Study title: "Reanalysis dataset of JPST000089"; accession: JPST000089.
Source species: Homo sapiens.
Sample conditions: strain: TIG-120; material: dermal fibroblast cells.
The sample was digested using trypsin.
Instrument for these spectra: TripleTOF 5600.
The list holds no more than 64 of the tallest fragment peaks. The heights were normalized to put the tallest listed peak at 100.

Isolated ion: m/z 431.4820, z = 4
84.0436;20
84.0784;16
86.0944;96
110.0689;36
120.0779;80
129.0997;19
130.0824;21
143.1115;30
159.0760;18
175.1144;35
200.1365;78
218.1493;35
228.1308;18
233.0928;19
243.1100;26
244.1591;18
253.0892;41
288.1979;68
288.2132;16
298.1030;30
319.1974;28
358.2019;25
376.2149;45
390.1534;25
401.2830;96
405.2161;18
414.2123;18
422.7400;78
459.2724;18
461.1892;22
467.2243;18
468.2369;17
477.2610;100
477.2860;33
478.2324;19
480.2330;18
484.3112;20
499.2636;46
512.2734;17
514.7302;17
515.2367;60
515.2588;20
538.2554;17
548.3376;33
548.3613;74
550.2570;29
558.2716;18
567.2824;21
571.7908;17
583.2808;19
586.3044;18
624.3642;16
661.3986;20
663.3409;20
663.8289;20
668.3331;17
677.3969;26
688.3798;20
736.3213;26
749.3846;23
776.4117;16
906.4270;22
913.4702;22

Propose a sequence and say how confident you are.
#1 NLGLFQHHDAITGTAK | 90%

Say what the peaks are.
84.0436 = immonium Q-NH3 | 86.0944 = immonium L/I | 110.0689 = immonium H | 120.0779 = immonium F | 200.1365 = a2 | 218.1493 = y2 | 228.1308 = b2 | 319.1974 = y3 | 358.2019 = y4-H2O | 376.2149 = y4 | 390.1534 = int. HHD | 461.1892 = int. HHDA | 477.2610 = y5 | 499.2636 = y14+++ | 558.2716 = b10-H2O++ | 567.2824 = b10++ | 661.3986 = y7 | 663.3409 = y12++ | 776.4117 = y8 | 913.4702 = y9

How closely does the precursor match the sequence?
Calculated m/z: 431.4785; error: +8.1 ppm.

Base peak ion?
For m/z 477.2610, the assignment is y5: the last 5 residues (TGTAK), charge 1+.

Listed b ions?
b2 and b10.

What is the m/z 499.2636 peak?
Ion: y14+++. m/z: 499.2636. Corresponds to the last 14 residues (GLFQHHDAITGTAK), charge 3+.